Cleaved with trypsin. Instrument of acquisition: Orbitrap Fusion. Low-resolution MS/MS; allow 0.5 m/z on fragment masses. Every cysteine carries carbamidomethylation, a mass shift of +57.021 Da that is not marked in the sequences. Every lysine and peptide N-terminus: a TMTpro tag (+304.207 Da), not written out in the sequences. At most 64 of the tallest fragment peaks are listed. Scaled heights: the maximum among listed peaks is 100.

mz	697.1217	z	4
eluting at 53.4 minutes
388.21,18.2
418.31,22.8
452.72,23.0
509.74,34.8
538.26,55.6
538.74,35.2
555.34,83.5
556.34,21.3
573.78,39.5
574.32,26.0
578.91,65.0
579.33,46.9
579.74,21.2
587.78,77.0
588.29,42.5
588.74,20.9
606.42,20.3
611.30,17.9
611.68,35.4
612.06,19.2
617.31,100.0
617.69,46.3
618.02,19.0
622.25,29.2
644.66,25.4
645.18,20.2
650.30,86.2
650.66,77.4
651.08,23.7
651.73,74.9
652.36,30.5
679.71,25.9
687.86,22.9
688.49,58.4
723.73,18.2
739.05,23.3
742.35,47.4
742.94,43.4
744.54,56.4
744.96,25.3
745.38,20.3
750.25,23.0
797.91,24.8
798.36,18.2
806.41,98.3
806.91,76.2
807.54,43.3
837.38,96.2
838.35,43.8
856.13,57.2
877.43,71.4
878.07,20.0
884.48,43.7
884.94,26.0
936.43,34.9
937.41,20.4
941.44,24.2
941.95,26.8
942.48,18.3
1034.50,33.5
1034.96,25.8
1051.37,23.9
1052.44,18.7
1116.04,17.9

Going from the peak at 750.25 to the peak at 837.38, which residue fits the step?
The spacing comes out at 87.13. That corresponds to serine (S), residue mass 87.03.

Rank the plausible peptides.
LHYGENGVQKDVSQSSICR (prob. 0.99)

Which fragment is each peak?
b4++ = 388.21 | b1+ = 418.31 | b5++ = 452.72 | b6++ = 509.74 | b7++ or y11+++ = 538.26 | b2+ = 555.34 | b2+ M+1 = 556.34 | b8++ = 587.78 | b11+++ = 617.69 | y5+ = 622.25 | b12+++ = 650.66 | b13+++ = 679.71 | y10++ = 742.35 | y17+++ = 744.54 | y6+ = 750.25 | y11++ = 806.41 | y7+ = 837.38 | y7+ M+1 = 838.35 | y12++ = 856.13 | y13++ = 884.48 | y8+ = 936.43 | y8+ M+1 = 937.41 | y14++ = 941.95 | y16++ = 1034.50 | y9+ = 1051.37 | y9+ M+1 = 1052.44 | y17++ = 1116.04

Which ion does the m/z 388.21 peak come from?
Ion b4++ is the peak at m/z 388.21: the first 4 residues (LHYG), charge 2+.

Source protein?
Semenogelin II (A0A5F8AN13), residues 412 to 430.